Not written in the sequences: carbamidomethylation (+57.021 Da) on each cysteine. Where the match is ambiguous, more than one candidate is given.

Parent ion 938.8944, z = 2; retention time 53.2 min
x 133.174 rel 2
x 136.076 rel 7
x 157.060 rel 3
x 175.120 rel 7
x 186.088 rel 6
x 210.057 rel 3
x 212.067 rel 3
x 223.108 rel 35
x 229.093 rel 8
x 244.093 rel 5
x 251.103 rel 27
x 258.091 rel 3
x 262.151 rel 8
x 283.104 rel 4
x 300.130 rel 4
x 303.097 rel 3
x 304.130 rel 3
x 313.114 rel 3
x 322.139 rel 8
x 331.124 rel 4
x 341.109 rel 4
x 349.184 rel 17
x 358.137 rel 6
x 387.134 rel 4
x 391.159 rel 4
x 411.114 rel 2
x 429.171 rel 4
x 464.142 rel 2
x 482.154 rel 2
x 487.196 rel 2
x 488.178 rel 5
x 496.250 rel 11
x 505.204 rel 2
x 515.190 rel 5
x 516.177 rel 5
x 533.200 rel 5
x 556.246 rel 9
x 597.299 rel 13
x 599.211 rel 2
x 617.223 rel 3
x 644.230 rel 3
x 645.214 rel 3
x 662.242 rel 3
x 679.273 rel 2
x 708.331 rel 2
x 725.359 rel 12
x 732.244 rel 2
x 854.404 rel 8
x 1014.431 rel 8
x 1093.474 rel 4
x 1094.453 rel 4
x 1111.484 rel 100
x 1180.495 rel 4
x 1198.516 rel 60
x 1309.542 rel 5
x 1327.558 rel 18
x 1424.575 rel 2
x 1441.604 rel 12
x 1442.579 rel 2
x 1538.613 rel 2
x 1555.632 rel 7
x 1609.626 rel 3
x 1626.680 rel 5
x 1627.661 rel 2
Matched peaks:
175.120 y1 +R
262.151 y2 +S
349.184 y3 +S
496.250 y4 +F
597.299 y5 +T
725.359 y6 +Q
854.404 y7 +E
1014.431 y8 +C
1111.484 y9 +P
556.246 y9++
1198.516 y10 +S
1327.558 y11 +E
1441.604 y12 +N
1555.632 y13 +N
1626.680 y14 +A
251.103 b2 +SY
322.139 b3 +A
679.273 b6 +NNE
708.331 y6-NH3
1093.474 y9-H2O
1094.453 y9-NH3
1180.495 y10-H2O
1309.542 y11-H2O
1424.575 y12-NH3
1538.613 y13-NH3
304.130 b3-H2O
533.200 b5-NH3
662.242 b6-NH3
223.108 a2
186.088 int AN
229.093 int NN
244.093 int NE
258.091 int PC
300.130 int ANN
313.114 int NES-H2O
331.124 int NES
358.137 int NNE
387.134 int PCE
429.171 int ANNE
515.190 int PCEQ
136.076 immonium Y
Leading candidate: SYANNESPCEQTFSSR
Reliability: near certain
Modified residues: only the fixed ones
Chemical formula: C76H113N23O31S
Monoisotopic mass: 1875.7694 Da
Bonds covered: 14 of 15
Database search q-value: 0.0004
Protein match: Vitellogenin-6 (vit-6, P18948)
Location: 647-662
Organism: Caenorhabditis elegans

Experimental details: Species listed for the study: Caenorhabditis elegans and Homo sapiens. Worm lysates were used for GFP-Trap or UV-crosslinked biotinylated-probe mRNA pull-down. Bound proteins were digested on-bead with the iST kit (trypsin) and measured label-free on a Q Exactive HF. Peptides were generated by digestion with trypsin. Fragmentation: HCD; instrument: Q Exactive HF.